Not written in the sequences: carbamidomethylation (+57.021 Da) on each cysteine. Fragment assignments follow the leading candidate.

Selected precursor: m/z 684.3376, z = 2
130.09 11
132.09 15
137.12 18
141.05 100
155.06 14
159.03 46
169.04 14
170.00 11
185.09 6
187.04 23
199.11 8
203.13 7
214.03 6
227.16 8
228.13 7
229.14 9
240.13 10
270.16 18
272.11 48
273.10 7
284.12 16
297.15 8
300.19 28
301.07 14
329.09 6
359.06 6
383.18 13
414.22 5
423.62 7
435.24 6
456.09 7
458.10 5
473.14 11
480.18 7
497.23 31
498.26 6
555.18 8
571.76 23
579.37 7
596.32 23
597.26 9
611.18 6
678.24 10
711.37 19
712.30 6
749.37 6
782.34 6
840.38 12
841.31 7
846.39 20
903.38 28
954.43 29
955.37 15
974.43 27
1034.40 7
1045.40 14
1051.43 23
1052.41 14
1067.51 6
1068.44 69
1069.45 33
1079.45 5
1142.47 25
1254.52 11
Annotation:
y1 155.06
y2 270.16
y3 383.18
y4 497.23
y5 596.32
y6 711.37
y7 840.38
y8 954.43
y9 1068.44
y10 1254.52
b2 300.19
b3 414.22
y1-H2O 137.12
y4-NH3 480.18
y5-NH3 579.37
y9-NH3 1051.43
a2 272.11
imm(W) 159.03
y4 iso1 498.26
y5 iso1 597.26
y6 iso1 712.30
y7 iso1 841.31
y8 iso1 955.37
y9-NH3 iso1 1052.41
y9 iso1 1069.45
Peptide call: IWNNEDVNLDK[+8.0142], 0.99
Precursor mass error: -0.1 ppm
Explained intensity: 50%
Species: Homo sapiens
Neutral mass: 1366.661 Da

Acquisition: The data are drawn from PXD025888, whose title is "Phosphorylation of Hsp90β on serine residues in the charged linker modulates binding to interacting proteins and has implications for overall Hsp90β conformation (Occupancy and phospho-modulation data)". The sample derives from Homo sapiens. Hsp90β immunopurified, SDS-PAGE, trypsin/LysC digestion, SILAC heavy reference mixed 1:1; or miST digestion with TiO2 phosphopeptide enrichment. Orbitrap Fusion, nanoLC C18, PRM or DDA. Instrument for these spectra: Orbitrap Fusion. Fragments were measured at unit resolution, so match them within 0.5 m/z.